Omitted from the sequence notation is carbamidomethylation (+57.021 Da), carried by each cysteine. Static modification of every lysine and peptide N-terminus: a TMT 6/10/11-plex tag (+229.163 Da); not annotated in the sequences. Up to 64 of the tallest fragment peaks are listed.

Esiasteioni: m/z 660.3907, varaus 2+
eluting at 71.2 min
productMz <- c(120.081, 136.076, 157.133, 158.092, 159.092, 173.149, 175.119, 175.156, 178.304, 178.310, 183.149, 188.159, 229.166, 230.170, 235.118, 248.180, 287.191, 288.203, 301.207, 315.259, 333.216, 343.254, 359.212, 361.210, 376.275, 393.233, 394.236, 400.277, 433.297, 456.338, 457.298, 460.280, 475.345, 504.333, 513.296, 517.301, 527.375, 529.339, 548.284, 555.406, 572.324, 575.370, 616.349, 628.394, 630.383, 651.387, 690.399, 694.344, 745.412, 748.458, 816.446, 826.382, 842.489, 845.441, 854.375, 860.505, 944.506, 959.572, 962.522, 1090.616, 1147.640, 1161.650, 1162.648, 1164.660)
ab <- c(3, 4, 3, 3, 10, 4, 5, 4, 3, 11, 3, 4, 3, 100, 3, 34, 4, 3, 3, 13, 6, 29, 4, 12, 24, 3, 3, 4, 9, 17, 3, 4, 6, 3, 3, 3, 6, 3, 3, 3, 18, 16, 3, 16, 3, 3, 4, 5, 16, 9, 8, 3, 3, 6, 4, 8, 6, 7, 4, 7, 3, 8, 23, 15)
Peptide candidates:
1. MVGLDAAGK: 99%
Modifications: only the fixed ones; Calculated monoisotopic mass: 1318.7685 Da; Mass error: -1.2 ppm; Share of listed intensity explained: 42%; Backbone bonds with an ion: 8 of 8; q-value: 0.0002; Measured neutral mass: 1318.767 Da; Specificity: one end was not made by the enzyme; Order not fixed by the main ion series: none
Annotation: 230.170: whole tag, 333.216: a(1), 361.210: b(1), 376.275: y(1), 433.297: y(2), 460.280: b(2), 504.333: y(3), 517.301: b(3), 575.370: y(4), 630.383: b(4), 651.387: precursor-H2O(2+), 690.399: y(5), 745.412: b(5), 816.446: b(6), 842.489: y(7)-H2O, 860.505: y(7), 944.506: b(8), 959.572: y(8)

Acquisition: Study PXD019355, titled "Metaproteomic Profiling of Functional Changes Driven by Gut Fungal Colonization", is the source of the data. Source species: Mus musculus. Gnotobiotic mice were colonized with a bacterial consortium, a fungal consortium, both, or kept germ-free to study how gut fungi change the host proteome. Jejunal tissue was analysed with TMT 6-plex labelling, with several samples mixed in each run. Conditions of this sample: material: jejunal tissue. Digestion was done with trypsin. Fragmentation: HCD; instrument: Orbitrap Fusion Lumos.